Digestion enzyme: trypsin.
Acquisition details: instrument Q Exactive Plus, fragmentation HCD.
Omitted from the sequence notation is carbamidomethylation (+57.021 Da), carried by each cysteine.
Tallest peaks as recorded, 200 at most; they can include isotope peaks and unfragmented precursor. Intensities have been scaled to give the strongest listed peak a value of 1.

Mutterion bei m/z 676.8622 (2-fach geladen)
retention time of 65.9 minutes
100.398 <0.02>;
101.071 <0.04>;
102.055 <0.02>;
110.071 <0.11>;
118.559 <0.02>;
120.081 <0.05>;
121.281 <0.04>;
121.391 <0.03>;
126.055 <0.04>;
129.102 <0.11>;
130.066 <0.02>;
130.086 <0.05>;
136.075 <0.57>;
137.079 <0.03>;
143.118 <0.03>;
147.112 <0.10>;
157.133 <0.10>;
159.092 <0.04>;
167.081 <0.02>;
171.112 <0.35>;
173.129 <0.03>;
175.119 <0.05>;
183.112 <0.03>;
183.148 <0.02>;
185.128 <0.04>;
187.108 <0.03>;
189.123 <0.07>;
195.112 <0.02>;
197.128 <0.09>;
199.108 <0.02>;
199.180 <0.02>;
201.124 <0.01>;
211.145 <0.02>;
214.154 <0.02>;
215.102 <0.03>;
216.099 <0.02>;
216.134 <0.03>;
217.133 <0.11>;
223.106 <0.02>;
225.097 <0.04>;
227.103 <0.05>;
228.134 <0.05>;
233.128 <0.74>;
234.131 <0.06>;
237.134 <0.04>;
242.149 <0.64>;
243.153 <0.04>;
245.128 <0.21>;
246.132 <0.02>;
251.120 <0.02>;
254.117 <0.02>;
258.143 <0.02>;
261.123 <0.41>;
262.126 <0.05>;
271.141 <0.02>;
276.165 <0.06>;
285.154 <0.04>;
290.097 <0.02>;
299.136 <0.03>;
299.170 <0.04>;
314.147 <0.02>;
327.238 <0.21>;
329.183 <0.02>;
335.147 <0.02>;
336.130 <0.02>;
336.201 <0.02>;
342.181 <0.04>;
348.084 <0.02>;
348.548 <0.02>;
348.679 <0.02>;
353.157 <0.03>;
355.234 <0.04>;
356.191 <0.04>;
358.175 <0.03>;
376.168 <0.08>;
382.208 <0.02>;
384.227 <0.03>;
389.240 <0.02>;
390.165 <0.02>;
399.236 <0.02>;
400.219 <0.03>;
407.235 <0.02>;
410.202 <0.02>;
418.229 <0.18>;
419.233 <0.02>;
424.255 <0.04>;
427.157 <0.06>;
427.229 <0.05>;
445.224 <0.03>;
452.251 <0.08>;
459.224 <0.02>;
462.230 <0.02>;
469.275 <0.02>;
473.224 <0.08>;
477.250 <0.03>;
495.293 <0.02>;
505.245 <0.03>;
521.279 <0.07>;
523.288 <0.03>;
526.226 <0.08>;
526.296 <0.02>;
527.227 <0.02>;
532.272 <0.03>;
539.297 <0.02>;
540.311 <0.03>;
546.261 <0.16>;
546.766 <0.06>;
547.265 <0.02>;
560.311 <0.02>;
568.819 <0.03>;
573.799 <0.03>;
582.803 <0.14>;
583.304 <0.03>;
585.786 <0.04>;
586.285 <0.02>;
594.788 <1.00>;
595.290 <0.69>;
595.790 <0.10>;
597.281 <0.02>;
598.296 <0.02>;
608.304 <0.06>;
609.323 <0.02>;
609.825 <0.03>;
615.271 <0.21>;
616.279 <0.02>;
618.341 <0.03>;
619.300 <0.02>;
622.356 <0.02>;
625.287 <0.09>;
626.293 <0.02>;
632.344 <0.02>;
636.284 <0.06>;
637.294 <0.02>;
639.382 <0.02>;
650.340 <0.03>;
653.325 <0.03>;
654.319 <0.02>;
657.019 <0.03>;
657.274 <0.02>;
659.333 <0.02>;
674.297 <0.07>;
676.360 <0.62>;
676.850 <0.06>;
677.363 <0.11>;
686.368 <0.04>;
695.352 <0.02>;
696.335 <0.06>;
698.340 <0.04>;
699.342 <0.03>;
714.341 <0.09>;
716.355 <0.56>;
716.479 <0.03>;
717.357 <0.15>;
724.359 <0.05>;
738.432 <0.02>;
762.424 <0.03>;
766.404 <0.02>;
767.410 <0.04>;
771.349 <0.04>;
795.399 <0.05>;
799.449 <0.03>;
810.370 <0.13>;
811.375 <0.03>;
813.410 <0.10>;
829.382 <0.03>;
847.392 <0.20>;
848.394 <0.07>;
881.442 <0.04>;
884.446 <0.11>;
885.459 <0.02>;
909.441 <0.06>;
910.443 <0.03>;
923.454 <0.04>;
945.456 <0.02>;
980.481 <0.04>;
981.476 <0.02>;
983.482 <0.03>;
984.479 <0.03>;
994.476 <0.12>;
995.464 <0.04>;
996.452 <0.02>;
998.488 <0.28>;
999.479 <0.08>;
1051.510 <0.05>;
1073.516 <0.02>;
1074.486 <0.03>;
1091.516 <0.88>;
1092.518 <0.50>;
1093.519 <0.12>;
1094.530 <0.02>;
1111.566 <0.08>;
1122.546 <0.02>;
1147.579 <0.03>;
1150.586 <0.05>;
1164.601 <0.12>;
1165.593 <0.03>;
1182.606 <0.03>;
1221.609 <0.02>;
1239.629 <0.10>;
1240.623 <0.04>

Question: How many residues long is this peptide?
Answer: Its length is 14 residues.

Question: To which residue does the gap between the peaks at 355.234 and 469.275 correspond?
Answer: The observed gap, 114.041, agrees with the residue mass of asparagine (N), 114.043.

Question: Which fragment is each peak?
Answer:
ion	m/z
y2+ +VA	189.123
y6+	615.271
y7+ +V	714.341
y8+ +V	813.410
y9+ +A	884.446
y10+ +N	998.488
y11+ +I	1111.566
y12+ +A	1182.606
y13+ +G	1239.629
b2+ +IG	171.112
b3+ +A	242.149
b4+ +I	355.234
b5+ +N	469.275
b6+ +A	540.311
b7+ +V	639.382
b12+	1164.601
b12++	582.803
b13++ +V	632.344
y7-H2O+	696.335
y8-H2O+	795.399
y10-H2O+	980.481
y13-H2O+	1221.609
b5-NH3+	452.251
b6-NH3+	523.288
b7-NH3+	622.356
b12-NH3+	1147.579
b12-H2O++	573.799
a2+	143.118
a3+	214.154
a4+	327.238
internal NAV	285.154
internal SSD	290.097
internal AIN	299.170
internal VVH	336.201
internal GAIN	356.191
internal NAVV	384.227
internal HSSD	427.157
Imm-H	110.071
b3+ iso1	243.153
b12++ iso1	583.304
y6+ iso1	616.279
y10-H2O+ iso1	981.476
y13+ iso1	1240.623

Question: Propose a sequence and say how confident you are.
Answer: IGAINAVVHSSDVA
How sure: confident

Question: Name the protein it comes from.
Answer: Aspartate aminotransferase (Mp_1g17920, A0AAF6ARD4), residues 357 to 370; it is shared, with other genes numbering 1.

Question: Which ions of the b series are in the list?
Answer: b2, b3, b4, b5, b6, b7, b12 and b13.